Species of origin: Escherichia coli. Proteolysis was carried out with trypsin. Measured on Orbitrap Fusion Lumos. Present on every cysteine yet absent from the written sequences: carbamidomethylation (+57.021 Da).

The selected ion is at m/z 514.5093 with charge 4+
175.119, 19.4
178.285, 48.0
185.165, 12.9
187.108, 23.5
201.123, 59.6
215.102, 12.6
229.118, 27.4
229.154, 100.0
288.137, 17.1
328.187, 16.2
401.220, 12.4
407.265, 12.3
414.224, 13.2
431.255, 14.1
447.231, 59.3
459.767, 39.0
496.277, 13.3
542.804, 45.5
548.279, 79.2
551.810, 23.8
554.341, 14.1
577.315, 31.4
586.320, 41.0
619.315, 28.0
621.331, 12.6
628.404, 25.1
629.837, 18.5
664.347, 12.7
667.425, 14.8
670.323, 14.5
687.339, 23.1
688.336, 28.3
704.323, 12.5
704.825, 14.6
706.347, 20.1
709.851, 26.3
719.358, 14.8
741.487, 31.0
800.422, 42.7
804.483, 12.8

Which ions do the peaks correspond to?
175.119 = y_1+ +R, 447.231 = y_4+ +GTN, 548.279 = y_5+ +T, 619.315 = y_6+ +A, 706.347 = y_7+ +S, 554.341 = b_5+, 667.425 = b_6+ +L, 804.483 = b_7+ +H, 431.255 = b_8++ +G, 459.767 = b_9++ +G, 551.810 = b_11++ +PS, 688.336 = y_7-H2O+, 542.804 = b_11-H2O++, 586.320 = b_12-H2O++, 709.851 = b_14-H2O++

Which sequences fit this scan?
RVLGQLHGGPSSCSATGTNR (secure)

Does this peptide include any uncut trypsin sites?
Missed after R1; count 1.

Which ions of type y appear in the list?
y1, y4, y5, y6 and y7.

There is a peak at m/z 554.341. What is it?
m/z 554.341: b_5+, the first 5 residues (RVLGQ), charge 1+.

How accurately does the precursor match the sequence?
Calculated m/z 514.5092 implies an error of +0.3 ppm.